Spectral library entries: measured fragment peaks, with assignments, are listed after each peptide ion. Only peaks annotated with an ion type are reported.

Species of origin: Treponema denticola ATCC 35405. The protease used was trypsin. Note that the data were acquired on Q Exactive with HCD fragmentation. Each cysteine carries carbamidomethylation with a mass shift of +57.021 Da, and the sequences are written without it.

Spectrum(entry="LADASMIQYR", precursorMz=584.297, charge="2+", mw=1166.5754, MZ=[136.076,157.134,158.093,175.119,185.129,256.093,258.108,274.101,300.156,321.156,338.183,449.216,466.244,579.326,710.368,797.398,868.437,983.463,1054.500], intensity=[71.6,79.3,27.8,100.0,38.6,9.9,8.3,14.6,33.0,12.6,12.6,9.7,15.3,29.1,24.4,53.7,46.2,57.5,23.7], ann=["Imm-Y","a2","y1-NH3","y1","b2","internal DAS-H2O","internal ADA","internal DAS","b3","y2-NH3","y2","y3-NH3","y3","y4","y5","y6","y7","y8","y9"])
Reliability: confident, 99%

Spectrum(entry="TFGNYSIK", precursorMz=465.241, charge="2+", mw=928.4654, MZ=[120.081,129.102,130.086,136.076,147.113,172.072,173.128,183.113,201.123,221.129,249.124,251.102,260.197,278.113,319.139,335.136,347.229,422.170,510.294,624.332,681.357,828.424], intensity=[89.7,36.3,19.7,59.4,29.6,13.7,4.4,4.8,9.9,100.0,3.1,4.5,11.1,3.5,3.2,10.4,11.0,6.5,5.1,3.3,24.1,4.0], ann=["Imm-F","y1-H2O","y1-NH3","Imm-Y","y1","internal GN","internal SI-CO","internal SI-H2O","internal SI","a2","b2","internal YS","y2","internal NY","internal FGN","internal GNY","y3","internal GNYS","y4","y5","y6","y7"])
Reliability: confident, 99%

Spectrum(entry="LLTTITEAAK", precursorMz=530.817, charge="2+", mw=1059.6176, MZ=[129.102,130.086,147.113,199.181,200.139,218.150,227.176,289.187,302.134,373.170,400.220,418.230,519.278,632.364,733.410,834.459], intensity=[59.4,26.9,32.0,100.0,6.6,13.3,28.0,23.0,17.9,6.6,8.4,12.4,31.6,15.1,12.4,23.8], ann=["y1-H2O","y1-NH3","y1","a2","y2-H2O","y2","b2","y3","internal TEA","internal TEAA","y4-H2O","y4","y5","y6","y7","y8"])
Reliability: confident, 99%

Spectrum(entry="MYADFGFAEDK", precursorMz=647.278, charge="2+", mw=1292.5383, MZ=[120.081,129.102,130.086,136.076,147.113,173.092,177.103,191.118,201.087,205.098,207.113,219.113,235.108,244.129,262.140,263.103,267.116,276.135,295.112,316.112,320.125,334.139,348.156,350.135,352.166,366.148,373.174,391.179,405.178,423.204,462.220,467.196,609.286,666.310,813.378,928.403,999.443,1162.511], intensity=[37.6,21.2,9.1,55.0,12.6,2.4,3.7,2.3,6.1,8.6,7.8,6.8,8.2,4.1,21.5,3.8,100.0,6.8,12.0,4.1,10.6,3.1,2.4,6.9,7.5,4.5,14.9,7.5,2.3,2.7,17.4,3.8,9.0,14.1,15.2,6.9,10.1,2.2], ann=["Imm-F","y1-H2O","y1-NH3","Imm-Y","y1","internal AE-CO","internal FG-CO","internal FA-CO","internal AE","internal FG","internal YA-CO","internal FA","internal YA","y2-H2O","y2","internal DF","a2","internal GFA","b2","internal AED","internal DFG","internal ADF","internal FAE","internal YAD","internal FGF","b3","y3-H2O","y3","internal GFAE","internal FGFA","y4","internal DFGF","y5","y6","y7","y8","y9","y10"])
Reliability: confident, 99%

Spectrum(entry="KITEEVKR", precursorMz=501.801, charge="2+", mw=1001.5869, MZ=[157.109,158.093,175.119,203.103,214.191,215.139,224.176,225.160,228.171,231.098,242.186,259.093,286.187,303.215,360.139,381.212,385.257,402.283,459.208,473.225,513.315,531.325,642.359,660.369,743.412,744.391,761.415,874.500], intensity=[1.6,2.6,38.8,2.6,4.5,2.0,5.9,2.6,2.1,4.5,6.0,1.8,5.8,3.0,8.1,2.0,2.7,11.1,2.8,1.8,1.9,15.5,1.8,13.8,3.6,5.3,100.0,35.9], ann=["y1-H2O","y1-NH3","y1","internal TE-CO","a2","internal IT","b2-H2O","b2-NH3","internal VK","internal TE","b2","internal EE","y2-NH3","y2","internal TEE","y6 2+","y3-NH3","y3","internal TEEV","internal ITEE","y4-H2O","y4","y5-H2O","y5","y6-H2O","y6-NH3","y6","y7"])
Reliability: confident, 99%